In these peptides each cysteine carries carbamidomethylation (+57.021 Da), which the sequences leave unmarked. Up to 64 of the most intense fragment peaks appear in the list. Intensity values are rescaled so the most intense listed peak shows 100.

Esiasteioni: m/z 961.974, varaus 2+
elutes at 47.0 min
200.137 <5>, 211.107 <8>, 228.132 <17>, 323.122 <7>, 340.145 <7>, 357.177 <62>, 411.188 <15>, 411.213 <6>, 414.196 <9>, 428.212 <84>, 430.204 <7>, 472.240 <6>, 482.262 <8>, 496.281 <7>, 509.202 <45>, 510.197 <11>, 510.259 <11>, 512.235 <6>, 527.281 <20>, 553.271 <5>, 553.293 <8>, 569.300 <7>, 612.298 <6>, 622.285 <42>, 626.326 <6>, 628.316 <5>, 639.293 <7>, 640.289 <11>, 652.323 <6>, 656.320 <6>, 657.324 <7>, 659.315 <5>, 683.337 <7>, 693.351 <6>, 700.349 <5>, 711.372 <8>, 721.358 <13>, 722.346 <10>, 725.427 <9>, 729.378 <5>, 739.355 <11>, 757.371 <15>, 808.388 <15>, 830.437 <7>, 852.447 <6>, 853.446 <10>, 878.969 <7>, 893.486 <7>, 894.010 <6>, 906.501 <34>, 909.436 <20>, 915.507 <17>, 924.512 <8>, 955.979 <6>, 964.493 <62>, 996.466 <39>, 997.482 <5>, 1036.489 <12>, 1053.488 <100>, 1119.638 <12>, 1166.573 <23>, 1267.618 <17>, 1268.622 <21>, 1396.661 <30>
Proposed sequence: NLEAVETLGSTSVICSDK 99%
Mods: only the fixed ones
Molecular formula: C79H135N21O32S
Monoisotopic mass: 1921.9303 Da
Cleavages seen: 13 of 17
Protein: Potassium-transporting ATPase alpha chain 1 (ATP4A, P20648)
Order not shown by the fragments: N1-L2, C15-K18
Peak identities: y4 = 509.202; y5 = 622.285; y6 = 721.358; y7 = 808.388; y8 = 909.436; y9 = 996.466; y10 = 1053.488; y11 = 1166.573; y12 = 1267.618; y13 = 1396.661; b2 = 228.132; b3 = 357.177; b4 = 428.212; b5 = 527.281; b6 = 656.320; b7 = 757.371; b2-NH3 = 211.107; b4-NH3 = 411.188; b5-NH3 = 510.259; b6-NH3 = 639.293; b7-H2O = 739.355; b8-H2O = 852.447; b10-NH3 = 997.482; a2 = 200.137; a7 = 729.378; y12 isotope = 1268.622

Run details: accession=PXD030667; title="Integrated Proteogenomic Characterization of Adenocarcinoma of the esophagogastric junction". The sample was prepared from Homo sapiens. The peptides come from proteins digested with trypsin. The spectra were recorded on autoflex.